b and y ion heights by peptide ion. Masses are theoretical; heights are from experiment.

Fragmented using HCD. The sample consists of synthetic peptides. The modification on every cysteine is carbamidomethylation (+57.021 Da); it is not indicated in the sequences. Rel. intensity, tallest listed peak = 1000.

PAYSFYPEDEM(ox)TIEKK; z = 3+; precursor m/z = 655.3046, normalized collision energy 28
ion at 147.1128, 304 [y1]
ion at 169.0972, 783 [b2]
ion at 275.2078, 214 [y2]
ion at 332.1605, 248 [b3]
ion at 419.1925, 122 [b4]
ion at 505.2472, 114 [y8^2+]
ion at 566.2609, 413 [b5]
ion at 618.2949, 1000 [y10^2+]
ion at 699.8265, 362 [y11^2+]
ion at 729.3243, 422 [b6]
ion at 773.3607, 175 [y12^2+]
ion at 816.8767, 347 [y13^2+]
ion at 898.4084, 646 [y14^2+]
ion at 1009.4871, 175 [y8]
ion at 1235.5824, 552 [y10]

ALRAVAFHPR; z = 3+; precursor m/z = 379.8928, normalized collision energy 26
ion at 136.5895, 6 [y2^2+]
ion at 175.1190, 154 [y1]
ion at 185.1284, 16 [b2]
ion at 205.1190, 257 [y3^2+]
ion at 206.6370, 7 [b4^2+]
ion at 256.1712, 29 [b5^2+]
ion at 272.1717, 1000 [y2]
ion at 278.6532, 110 [y4^2+]
ion at 291.6897, 24 [b6^2+]
ion at 314.1717, 68 [y5^2+]
ion at 341.2296, 32 [b3]
ion at 399.2245, 13 [y7^2+]
ion at 409.2306, 430 [y3]
ion at 412.2667, 67 [b4]
ion at 433.7534, 128 [b8^2+]
ion at 477.2750, 45 [y8^2+]
ion at 511.3351, 179 [b5]
ion at 533.8171, 68 [y9^2+]
ion at 556.2991, 226 [y4]
ion at 582.3722, 509 [b6]
ion at 627.3362, 141 [y5]
ion at 726.4045, 4 [y6]
ion at 729.4406, 658 [b7]
ion at 797.4417, 4 [y7]
ion at 866.4995, 4 [b8]

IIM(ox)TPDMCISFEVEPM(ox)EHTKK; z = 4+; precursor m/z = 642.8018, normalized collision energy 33
ion at 147.1128, 371 [y1]
ion at 227.1754, 335 [b2]
ion at 275.2078, 119 [y2]
ion at 374.2108, 353 [b3]
ion at 376.2554, 96 [y3]
ion at 443.7262, 558 [y7^2+]
ion at 464.2272, 64 [y11^3+]
ion at 475.2585, 286 [b4]
ion at 508.2475, 88 [y8^2+]
ion at 513.3143, 102 [y4]
ion at 557.7817, 267 [y9^2+]
ion at 622.3030, 405 [y10^2+]
ion at 642.3569, 739 [y5]
ion at 687.3382, 503 [b6]
ion at 695.8372, 527 [y11^2+]
ion at 739.3532, 890 [y12^2+]
ion at 789.3923, 97 [y6]
ion at 795.8953, 196 [y13^2+]
ion at 818.3787, 174 [b7]
ion at 875.9106, 167 [y14^2+]
ion at 886.4451, 1000 [y7]
ion at 978.4093, 210 [b8]
ion at 1015.4877, 397 [y8]
ion at 1114.5562, 203 [y9]
ion at 1243.5988, 83 [y10]

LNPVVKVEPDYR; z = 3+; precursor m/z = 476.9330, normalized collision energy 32
ion at 175.1190, 101 [y1]
ion at 228.1343, 343 [b2]
ion at 275.6346, 131 [y4^2+]
ion at 338.1823, 1000 [y2]
ion at 453.2092, 50 [y3]
ion at 453.7376, 159 [y7^2+]
ion at 503.2718, 259 [y8^2+]
ion at 550.2620, 447 [y4]
ion at 552.8060, 123 [y9^2+]
ion at 601.3324, 569 [y10^2+]
ion at 658.3539, 37 [y11^2+]
ion at 679.3046, 296 [y5]
ion at 778.3730, 525 [y6]
ion at 906.4680, 344 [y7]
ion at 1005.5364, 250 [y8]
ion at 1104.6047, 30 [y9]

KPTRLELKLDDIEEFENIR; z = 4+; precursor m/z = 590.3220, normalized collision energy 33
ion at 175.1190, 545 [y1]
ion at 226.1550, 55 [b2]
ion at 242.1555, 12 [b4^2+]
ion at 266.1479, 15 [y4^2+]
ion at 288.2030, 242 [y2]
ion at 339.6821, 241 [y5^2+]
ion at 398.9117, 46 [b10^3+]
ion at 402.2459, 715 [y3]
ion at 419.7609, 106 [b7^2+]
ion at 437.2540, 296 [b11^3+]
ion at 474.9487, 53 [b12^3+]
ion at 483.3038, 19 [b4]
ion at 483.8084, 108 [b8^2+]
ion at 517.9629, 58 [b13^3+]
ion at 531.2885, 917 [y4]
ion at 540.3504, 121 [b9^2+]
ion at 560.9771, 71 [b14^3+]
ion at 596.3879, 50 [b5]
ion at 597.8639, 279 [b10^2+]
ion at 655.3774, 602 [b11^2+]
ion at 678.3569, 1000 [y5]
ion at 711.9194, 305 [b12^2+]
ion at 725.4304, 66 [b6]
ion at 744.0620, 155 [y18^3+]
ion at 776.4407, 196 [b13^2+]
ion at 807.3995, 753 [y6]
ion at 838.5145, 121 [b7]
ion at 840.9620, 171 [b14^2+]
ion at 914.4962, 29 [b15^2+]
ion at 936.4421, 393 [y7]
ion at 966.6095, 27 [b8]
ion at 1049.5262, 36 [y8]
ion at 1079.6935, 13 [b9]
ion at 1164.5531, 12 [y9]

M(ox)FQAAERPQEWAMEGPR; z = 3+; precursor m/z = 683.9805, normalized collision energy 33
ion at 175.1190, 176 [y1]
ion at 295.1111, 147 [b2]
ion at 329.1932, 215 [y3]
ion at 423.1697, 124 [b3]
ion at 458.2358, 43 [y4]
ion at 589.2762, 90 [y5]
ion at 660.3134, 70 [y6]
ion at 678.8275, 91 [y11^2+]
ion at 743.3488, 181 [y12^2+]
ion at 778.8674, 412 [y13^2+]
ion at 814.3859, 1000 [y14^2+]
ion at 846.3927, 120 [y7]
ion at 878.4152, 766 [y15^2+]
ion at 951.9494, 161 [y16^2+]
ion at 1200.5466, 94 [y10]

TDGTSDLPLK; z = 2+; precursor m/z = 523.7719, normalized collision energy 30
ion at 147.1128, 525 [y1]
ion at 217.0819, 871 [b2]
ion at 260.1969, 89 [y2]
ion at 274.1034, 181 [b3]
ion at 357.2496, 729 [y3]
ion at 375.1510, 71 [b4]
ion at 470.3337, 245 [y4]
ion at 585.3607, 136 [y5]
ion at 672.3926, 520 [y6]
ion at 773.4404, 172 [y7]
ion at 830.4618, 1000 [y8]
ion at 945.4888, 225 [y9]

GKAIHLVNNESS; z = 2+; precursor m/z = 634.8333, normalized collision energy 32
ion at 106.0499, 291 [y1]
ion at 186.1237, 423 [b2]
ion at 193.0819, 713 [y2]
ion at 257.1608, 194 [b3]
ion at 310.6976, 43 [b6^2+]
ion at 322.1245, 59 [y3]
ion at 360.2318, 47 [b7^2+]
ion at 370.2449, 253 [b4]
ion at 417.2532, 197 [b8^2+]
ion at 436.1674, 50 [y4]
ion at 474.2747, 646 [b9^2+]
ion at 507.3038, 711 [b5]
ion at 538.7960, 990 [b10^2+]
ion at 542.2751, 46 [y10^2+]
ion at 550.2103, 97 [y5]
ion at 582.3120, 413 [b11^2+]
ion at 620.3879, 895 [b6]
ion at 649.2787, 53 [y6]
ion at 719.4563, 1000 [b7]
ion at 833.4992, 450 [b8]
ion at 899.4218, 222 [y8]
ion at 947.5421, 554 [b9]
ion at 1012.5058, 44 [y9]
ion at 1076.5847, 566 [b10]
ion at 1083.5430, 126 [y10]
ion at 1163.6167, 32 [b11]

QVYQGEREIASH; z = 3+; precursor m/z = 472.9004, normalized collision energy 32
ion at 156.0768, 1000 [y1]
ion at 228.1343, 40 [b2]
ion at 243.1088, 261 [y2]
ion at 314.1459, 92 [y3]
ion at 356.6905, 45 [y6^2+]
ion at 421.2118, 25 [y7^2+]
ion at 427.2299, 25 [y4]
ion at 449.7225, 366 [y8^2+]
ion at 513.7518, 237 [y9^2+]
ion at 595.2834, 364 [y10^2+]
ion at 644.8177, 42 [y11^2+]
ion at 898.4377, 117 [y8]
ion at 1026.4963, 43 [y9]

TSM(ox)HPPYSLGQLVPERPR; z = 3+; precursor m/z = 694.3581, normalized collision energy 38
ion at 175.1190, 76 [y1]
ion at 189.0870, 28 [b2]
ion at 214.6400, 32 [y3^2+]
ion at 237.0943, 10 [b4^2+]
ion at 272.1717, 136 [y2]
ion at 327.6877, 82 [y5^2+]
ion at 336.1224, 53 [b3]
ion at 377.2219, 13 [y6^2+]
ion at 428.2728, 89 [y3]
ion at 473.1813, 52 [b4]
ion at 526.3040, 38 [y9^2+]
ion at 582.8460, 25 [y10^2+]
ion at 626.3621, 88 [y11^2+]
ion at 654.3682, 351 [y5]
ion at 707.8937, 109 [y12^2+]
ion at 753.4366, 73 [y6]
ion at 756.4201, 433 [y13^2+]
ion at 804.9465, 1000 [y14^2+]
ion at 866.5207, 43 [y7]
ion at 873.4759, 59 [y15^2+]
ion at 1051.6007, 44 [y9]
ion at 1215.5463, 15 [b11]

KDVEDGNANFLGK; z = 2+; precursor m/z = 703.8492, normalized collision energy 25
ion at 147.1128, 241 [y1]
ion at 204.1343, 1000 [y2]
ion at 244.1292, 346 [b2]
ion at 317.2183, 426 [y3]
ion at 325.1870, 73 [y6^2+]
ion at 343.1976, 364 [b3]
ion at 464.2867, 226 [y4]
ion at 472.2402, 275 [b4]
ion at 545.7437, 255 [b10^2+]
ion at 578.3297, 188 [y5]
ion at 587.2672, 761 [b5]
ion at 630.7964, 40 [b12^2+]
ion at 644.2886, 29 [b6]
ion at 649.3668, 183 [y6]
ion at 758.3315, 89 [b7]
ion at 763.4097, 77 [y7]
ion at 820.4312, 945 [y8]
ion at 829.3687, 174 [b8]
ion at 935.4581, 634 [y9]
ion at 943.4116, 380 [b9]
ion at 1064.5007, 521 [y10]
ion at 1090.4800, 454 [b10]
ion at 1163.5691, 540 [y11]
ion at 1203.5641, 589 [b11]
ion at 1260.5854, 233 [b12]
ion at 1278.5961, 785 [y12]

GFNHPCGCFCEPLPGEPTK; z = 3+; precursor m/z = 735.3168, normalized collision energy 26
ion at 147.1128, 48 [y1]
ion at 314.6687, 127 [y6^2+]
ion at 345.2133, 172 [y3]
ion at 419.7371, 209 [y8^2+]
ion at 456.1990, 35 [b4]
ion at 465.6709, 66 [b8^2+]
ion at 531.2773, 28 [y5]
ion at 539.2051, 74 [b9^2+]
ion at 564.2737, 19 [y10^2+]
ion at 619.2205, 66 [b10^2+]
ion at 628.3301, 1000 [y6]
ion at 683.7417, 98 [b11^2+]
ion at 713.2824, 25 [b6]
ion at 732.2681, 54 [b12^2+]
ion at 741.4141, 86 [y7]
ion at 770.3039, 33 [b7]
ion at 838.4669, 986 [y8]
ion at 930.3345, 209 [b8]
ion at 967.5095, 108 [y9]
ion at 1077.4030, 225 [b9]
ion at 1127.5402, 68 [y10]
ion at 1237.4336, 68 [b10]
ion at 1366.4762, 222 [b11]
ion at 1576.6130, 42 [b13]